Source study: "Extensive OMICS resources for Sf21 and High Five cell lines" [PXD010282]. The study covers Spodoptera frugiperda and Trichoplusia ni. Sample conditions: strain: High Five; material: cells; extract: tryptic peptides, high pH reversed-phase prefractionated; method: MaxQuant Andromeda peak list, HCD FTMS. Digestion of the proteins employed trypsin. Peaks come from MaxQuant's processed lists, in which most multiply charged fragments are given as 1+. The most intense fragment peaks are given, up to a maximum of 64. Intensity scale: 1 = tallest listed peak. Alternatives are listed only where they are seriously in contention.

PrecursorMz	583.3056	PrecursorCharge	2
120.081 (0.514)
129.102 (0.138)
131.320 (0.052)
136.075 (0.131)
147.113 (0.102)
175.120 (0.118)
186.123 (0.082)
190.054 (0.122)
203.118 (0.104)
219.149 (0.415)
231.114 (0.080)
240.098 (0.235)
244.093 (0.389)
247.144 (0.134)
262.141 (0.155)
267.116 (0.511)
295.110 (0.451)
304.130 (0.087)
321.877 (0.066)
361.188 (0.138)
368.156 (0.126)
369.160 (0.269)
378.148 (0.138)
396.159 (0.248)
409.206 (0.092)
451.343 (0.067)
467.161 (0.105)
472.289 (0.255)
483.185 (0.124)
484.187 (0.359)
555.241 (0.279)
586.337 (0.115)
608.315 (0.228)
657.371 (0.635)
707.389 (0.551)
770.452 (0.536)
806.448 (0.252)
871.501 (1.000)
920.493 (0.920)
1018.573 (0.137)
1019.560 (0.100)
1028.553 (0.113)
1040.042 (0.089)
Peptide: M[Oxidation]FTIANPLSR (prob. 99%)
Modified residues: oxidation on M1; Formula: C51H84N14O15S; Calculated monoisotopic mass: 1164.5961 Da; Mass error: +0.4 ppm; Stretches of unproven order: P7-S9
Matched peaks: 175.120 = y1; 472.289 = y4; 586.337 = y5; 657.371 = y6; 770.452 = y7; 871.501 = y8; 1018.573 = y9; 295.110 = b2; 396.159 = b3; 231.114 = b2-CH4SO; 378.148 = b3-H2O; 267.116 = a2; 120.081 = F immonium